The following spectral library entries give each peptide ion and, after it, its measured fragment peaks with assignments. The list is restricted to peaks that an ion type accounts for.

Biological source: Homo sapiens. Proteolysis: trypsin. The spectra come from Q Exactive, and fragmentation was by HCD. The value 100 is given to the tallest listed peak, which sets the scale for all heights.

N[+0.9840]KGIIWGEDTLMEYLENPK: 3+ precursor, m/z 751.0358
102.055 8% <immonium E>, 104.053 32% <immonium M>, 129.102 15% <y1-H2O>, 136.075 28% <immonium Y>, 147.112 9% <y1>
159.091 33% <immonium W>, 187.071 6% <GE internal>, 187.144 5% <TL-CO internal>, 215.139 5% <TL internal>, 217.082 6% <DT internal>
226.118 6% <b2-H2O>, 226.155 9% <y2-H2O>, 233.095 11% <ME-CO internal>, 243.133 6% <LE internal>, 244.129 7% <b2>
244.165 56% <y2>, 249.159 7% <YL-CO internal>, 261.090 23% <ME internal>, 277.154 6% <YL internal>, 293.112 6% <EY internal>
300.171 6% <IW internal>, 341.181 17% <y3-NH3>, 357.174 6% <LEN internal>, 358.208 48% <y3>, 386.239 9% <a4>
388.186 5% <EYL-H2O internal>, 403.144 6% <GEDT internal>, 406.196 6% <EYL internal>, 414.234 20% <b4>, 424.153 10% <MEY internal>
469.240 11% <y4-H2O>, 470.221 5% <y4-NH3>, 487.250 47% <y4>, 488.177 10% <WGED internal>, 499.323 11% <a5>
520.240 6% <YLEN internal>, 527.318 27% <b5>, 558.271 11% <b10 2+>, 600.334 56% <y5>, 685.400 5% <a6>
713.396 18% <b6>, 763.396 100% <y6>, 770.423 5% <b7>, 874.428 15% <y7-H2O>, 892.438 100% <y7>
899.459 10% <b8>, 1014.485 16% <b9>, 1023.479 95% <y8>, 1097.524 31% <b10-H2O>, 1115.534 46% <b10>
1136.562 13% <y9>, 1210.606 10% <b11-H2O>, 1228.618 33% <b11>, 1359.660 6% <b12>, 1488.700 7% <b13>
Confidence in the match: 0.99

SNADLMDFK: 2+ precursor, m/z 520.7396
104.053 3% <immonium M>, 120.081 17% <immonium F>, 129.102 30% <y1-H2O>, 130.086 13% <y1-NH3>, 147.113 30% <y1>
158.092 6% <NA-CO internal>, 159.076 5% <AD-CO internal>, 174.087 13% <a2>, 184.071 3% <b2-H2O>, 185.055 29% <b2-NH3>
186.087 5% <NA internal>, 187.071 3% <AD internal>, 201.123 6% <DL-CO internal>, 202.082 87% <b2>, 217.137 3% <LM-CO internal>
229.118 7% <DL internal>, 245.132 3% <LM internal>, 247.074 7% <MD internal>, 255.108 3% <b3-H2O>, 256.092 18% <b3-NH3>
273.119 11% <b3>, 276.171 9% <y2-H2O>, 294.181 100% <y2>, 300.155 10% <ADL internal>, 301.113 3% <NAD internal>
360.158 17% <DLM internal>, 371.119 27% <b4-NH3>, 388.146 6% <b4>, 391.197 4% <y3-H2O>, 394.143 3% <MDF internal>
409.207 37% <y3>, 475.185 9% <DLMD internal>, 484.201 3% <b5-NH3>, 540.247 42% <y4>, 653.331 57% <y5>
768.357 47% <y6>, 821.385 3% <y7-H2O>, 839.394 66% <y7>, 936.411 6% <y8-NH3>, 953.435 4% <y8>
Confidence in the match: 0.99

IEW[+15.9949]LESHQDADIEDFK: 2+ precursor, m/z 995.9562
110.071 12% <immonium H>, 120.081 25% <immonium F>, 129.102 47% <y1-H2O>, 130.086 28% <y1-NH3>, 147.113 44% <y1>
215.138 12% <a2>, 243.134 22% <b2>, 288.171 14% <W[+15.9949]L-CO internal>, 294.181 100% <y2>, 316.165 15% <W[+15.9949]L internal>
409.208 33% <y3>, 427.198 13% <b3-H2O>, 445.208 74% <b3>, 538.250 27% <y4>, 651.334 41% <y5>
766.359 13% <y6>, 774.360 12% <b6>, 837.395 27% <y7>, 865.881 12% <y14-H2O 2+>, 874.889 34% <y14 2+>
883.425 11% <a7>, 893.413 12% <b7-H2O>, 911.420 12% <b7>, 930.404 11% <y15-H2O 2+>, 939.402 13% <y15 2+>
952.424 28% <y8>, 986.953 20% <parent-H2O 2+>, 987.441 19% <parent-NH3 2+>, 1039.481 17% <b8>, 1063.457 13% <y9-NH3>
1080.481 31% <y9>, 1154.510 20% <b9>, 1217.541 44% <y10>, 1225.543 15% <b10>, 1304.572 66% <y11>
1340.563 52% <b11>, 1433.615 41% <y12>, 1453.656 17% <b12>, 1546.700 17% <y13>, 1582.709 16% <b13>
1697.729 38% <b14>
Confidence in the match: 0.90

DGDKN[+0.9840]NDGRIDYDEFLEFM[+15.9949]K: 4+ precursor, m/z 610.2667
102.055 18% <immonium E>, 120.081 100% <immonium F>, 129.102 30% <y1-H2O>, 130.086 5% <y1-NH3>, 136.075 15% <immonium Y>
147.113 9% <y1>, 215.138 7% <LE-CO internal>, 230.150 6% <y2-CH4SO>, 243.133 6% <LE internal>, 245.076 4% <DE internal>
294.148 13% <y2>, 342.176 6% <y5 2+>, 377.217 11% <y3-CH4SO>, 390.202 4% <EFL internal>, 416.177 5% <b4>
441.216 22% <y3>, 487.200 4% <b9 2+>, 506.260 16% <y4-CH4SO>, 531.204 6% <b5>, 543.742 4% <b10 2+>
552.249 11% <y4-H2O>, 570.258 40% <y4>, 601.256 20% <b11 2+>, 619.344 17% <y5-CH4SO>, 682.787 13% <b12 2+>
683.343 28% <y5>, 731.794 6% <b13-NH3 2+>, 740.301 49% <b13 2+>, 760.274 5% <b7>, 766.409 7% <y6-CH4SO>
795.816 8% <b14-H2O 2+>, 804.822 39% <b14 2+>, 830.411 8% <y6>, 878.357 12% <b15 2+>
Confidence in the match: 0.85
Other possibilities: DGDKNN[+0.9840]DGRIDYDEFLEFM[+15.9949]K 0.10

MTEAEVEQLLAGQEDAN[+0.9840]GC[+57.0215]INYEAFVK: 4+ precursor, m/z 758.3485
101.071 17% <immonium Q>, 102.055 14% <immonium E>, 104.053 8% <immonium M>, 120.081 9% <immonium F>, 129.066 13% <AG internal>
129.102 14% <y1-H2O>, 130.086 15% <y1-NH3>, 133.043 16% <immonium C(cam)>, 136.076 15% <immonium Y>, 147.112 27% <y1>
186.087 27% <GQ internal>, 201.123 10% <EV-CO internal>, 205.100 9% <a2>, 229.118 11% <EV internal>, 233.095 11% <b2>
240.098 7% <EQ-H2O internal>, 246.181 15% <y2>, 257.124 11% <AGQ internal>, 258.108 14% <EQ internal>, 315.130 10% <GQE internal>
344.126 7% <b3-H2O>, 357.176 9% <VEQ internal>, 386.166 7% <AGQE internal>, 393.249 20% <y3>, 433.174 7% <b4>
464.286 32% <y4>, 478.192 8% <NYEA internal>, 544.207 7% <b5-H2O>, 562.216 22% <b5>, 593.328 27% <y5>
643.272 12% <b6-H2O>, 661.284 24% <b6>, 756.390 44% <y6>, 790.327 16% <b7>, 853.405 12% <y7-NH3>
870.433 100% <y7>, 918.384 57% <b8>, 983.517 39% <y8>, 1013.459 16% <b9-H2O>, 1031.468 60% <b9>
1143.555 17% <y9>, 1200.570 23% <y10>, 1298.575 7% <y11-NH3>, 1315.596 36% <y11>, 1386.630 13% <y12>
1501.648 15% <y13>, 1630.702 7% <y14>
Confidence in the match: 0.99